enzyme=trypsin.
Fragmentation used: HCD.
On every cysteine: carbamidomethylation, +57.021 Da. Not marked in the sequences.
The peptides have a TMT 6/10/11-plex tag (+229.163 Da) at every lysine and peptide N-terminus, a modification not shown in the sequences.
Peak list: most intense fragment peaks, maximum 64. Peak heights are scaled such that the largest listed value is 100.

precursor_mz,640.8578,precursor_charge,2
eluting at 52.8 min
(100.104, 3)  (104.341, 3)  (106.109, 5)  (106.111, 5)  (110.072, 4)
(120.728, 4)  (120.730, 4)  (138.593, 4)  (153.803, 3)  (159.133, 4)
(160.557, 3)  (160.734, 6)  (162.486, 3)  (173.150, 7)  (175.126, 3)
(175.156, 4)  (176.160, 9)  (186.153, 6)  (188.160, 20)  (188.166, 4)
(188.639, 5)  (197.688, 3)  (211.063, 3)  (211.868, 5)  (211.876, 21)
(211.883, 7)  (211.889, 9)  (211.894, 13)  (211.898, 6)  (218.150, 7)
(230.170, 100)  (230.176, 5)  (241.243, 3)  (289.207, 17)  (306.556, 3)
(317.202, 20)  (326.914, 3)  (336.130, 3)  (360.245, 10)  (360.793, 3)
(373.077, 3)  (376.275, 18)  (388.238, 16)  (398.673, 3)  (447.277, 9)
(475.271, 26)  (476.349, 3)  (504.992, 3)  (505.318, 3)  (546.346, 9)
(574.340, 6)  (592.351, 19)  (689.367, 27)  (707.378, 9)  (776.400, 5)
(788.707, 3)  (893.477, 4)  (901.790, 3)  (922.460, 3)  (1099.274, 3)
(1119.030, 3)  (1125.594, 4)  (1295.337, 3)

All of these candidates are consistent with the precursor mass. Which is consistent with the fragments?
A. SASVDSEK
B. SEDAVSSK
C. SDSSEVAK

SASVDSEK, candidate A. b and y ions matched to peaks: 11 for A, 2 for B and 2 for C.

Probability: 99%
Fragment assignments: 230.170 tag ion, 289.207 a1+, 317.202 b1+, 360.245 a2+, 376.275 y1+, 388.238 b2+, 447.277 a3+, 475.271 b3+, 505.318 y2+, 546.346 a4+, 574.340 b4+, 592.351 y3+, 689.367 b5+, 707.378 y4+, 776.400 b6+, 893.477 y6+